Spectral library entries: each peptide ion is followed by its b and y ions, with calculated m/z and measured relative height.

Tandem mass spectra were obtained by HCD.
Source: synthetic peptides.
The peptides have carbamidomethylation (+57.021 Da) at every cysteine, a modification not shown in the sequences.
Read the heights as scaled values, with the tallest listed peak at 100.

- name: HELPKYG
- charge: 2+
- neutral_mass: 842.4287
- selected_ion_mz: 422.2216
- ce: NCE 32
# | ProductMz | Intensity (%) | label
:--- | :--- | :--- | :---
1 | 239.103 | 66 | y2
2 | 267.109 | 99 | b2
3 | 303.174 | 6 | b5++
4 | 367.198 | 13 | y3
5 | 380.193 | 100 | b3
6 | 384.706 | 29 | b6++
7 | 464.250 | 31 | y4
8 | 477.246 | 6 | b4
9 | 577.334 | 9 | y5
10 | 605.341 | 12 | b5
11 | 706.377 | 5 | y6
$$$$

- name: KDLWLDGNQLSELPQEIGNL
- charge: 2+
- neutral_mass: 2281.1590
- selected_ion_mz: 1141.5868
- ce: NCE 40
# | ProductMz | Intensity (%) | label
:--- | :--- | :--- | :---
1 | 132.102 | 15 | y1
2 | 244.129 | 77 | b2
3 | 246.145 | 46 | y2
4 | 303.166 | 31 | y3
5 | 357.213 | 92 | b3
6 | 416.250 | 15 | y4
7 | 543.293 | 54 | b4
8 | 635.825 | 8 | b11++
9 | 656.377 | 85 | b5
10 | 770.404 | 62 | y7
11 | 771.404 | 100 | b6
12 | 828.425 | 15 | b7
13 | 942.468 | 31 | b8
14 | 1070.526 | 46 | b9
15 | 1183.611 | 23 | b10
16 | 1270.643 | 8 | b11
17 | 1399.685 | 15 | b12
$$$$

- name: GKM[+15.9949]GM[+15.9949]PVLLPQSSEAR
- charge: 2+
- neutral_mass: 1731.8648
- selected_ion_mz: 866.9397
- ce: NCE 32
# | ProductMz | Intensity (%) | label
:--- | :--- | :--- | :---
1 | 175.119 | 6 | y1
2 | 186.124 | 11 | b2
3 | 246.156 | 10 | y2
4 | 333.159 | 3 | b3
5 | 375.199 | 2 | y3
6 | 390.181 | 3 | b4
7 | 462.231 | 3 | y4
8 | 537.216 | 7 | b5
9 | 549.263 | 4 | y5
10 | 598.835 | 2 | y11++
11 | 677.321 | 1 | y6
12 | 733.337 | 2 | b7
13 | 774.374 | 71 | y7
14 | 846.421 | 3 | b8
15 | 887.458 | 26 | y8
16 | 959.505 | 4 | b9
17 | 1000.542 | 24 | y9
18 | 1099.611 | 5 | y10
19 | 1196.663 | 100 | y11
20 | 1343.699 | 2 | y12
21 | 1400.720 | 5 | y13
$$$$

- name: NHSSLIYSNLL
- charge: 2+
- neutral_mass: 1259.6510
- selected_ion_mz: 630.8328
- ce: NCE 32
# | ProductMz | Intensity (%) | label
:--- | :--- | :--- | :---
1 | 132.102 | 5 | y1
2 | 245.186 | 16 | y2
3 | 252.109 | 17 | b2
4 | 326.674 | 2 | b6++
5 | 339.141 | 7 | b3
6 | 359.229 | 1 | y3
7 | 408.206 | 7 | b7++
8 | 426.173 | 7 | b4
9 | 451.722 | 4 | b8++
10 | 508.743 | 2 | b9++
11 | 539.257 | 40 | b5
12 | 565.285 | 7 | b10++
13 | 652.341 | 100 | b6
14 | 815.405 | 29 | b7
15 | 902.437 | 13 | b8
16 | 1016.480 | 40 | b9
17 | 1129.564 | 4 | b10
$$$$